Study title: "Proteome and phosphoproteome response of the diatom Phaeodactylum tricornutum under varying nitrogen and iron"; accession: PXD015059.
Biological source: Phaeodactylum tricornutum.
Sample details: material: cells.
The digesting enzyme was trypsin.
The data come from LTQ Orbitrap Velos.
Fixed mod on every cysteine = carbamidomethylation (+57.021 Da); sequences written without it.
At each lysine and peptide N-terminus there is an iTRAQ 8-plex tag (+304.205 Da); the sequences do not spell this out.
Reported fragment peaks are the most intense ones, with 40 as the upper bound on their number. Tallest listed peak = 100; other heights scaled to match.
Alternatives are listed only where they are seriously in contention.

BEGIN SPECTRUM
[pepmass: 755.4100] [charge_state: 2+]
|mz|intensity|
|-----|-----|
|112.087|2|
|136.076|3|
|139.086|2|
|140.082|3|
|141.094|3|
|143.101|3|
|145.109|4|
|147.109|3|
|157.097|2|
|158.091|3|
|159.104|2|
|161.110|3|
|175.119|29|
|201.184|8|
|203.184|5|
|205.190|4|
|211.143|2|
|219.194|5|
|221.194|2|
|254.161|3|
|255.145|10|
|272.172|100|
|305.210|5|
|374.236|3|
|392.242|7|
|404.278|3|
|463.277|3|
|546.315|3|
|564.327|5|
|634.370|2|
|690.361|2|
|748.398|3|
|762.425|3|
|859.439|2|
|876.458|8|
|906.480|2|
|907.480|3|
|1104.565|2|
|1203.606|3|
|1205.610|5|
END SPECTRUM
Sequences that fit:
1) TLDQPLYAQ(+0.98)R: 65%
2) something else: 35%
Measured neutral mass: 1508.805 Da
Assignments:
112.087 immonium R-NH3
136.076 immonium Y
158.091 y1-NH3
175.119 y1
305.210 cleaved tag
634.370 b3
748.398 y6
762.425 b4
859.439 y7-NH3
876.458 y7
1104.565 y9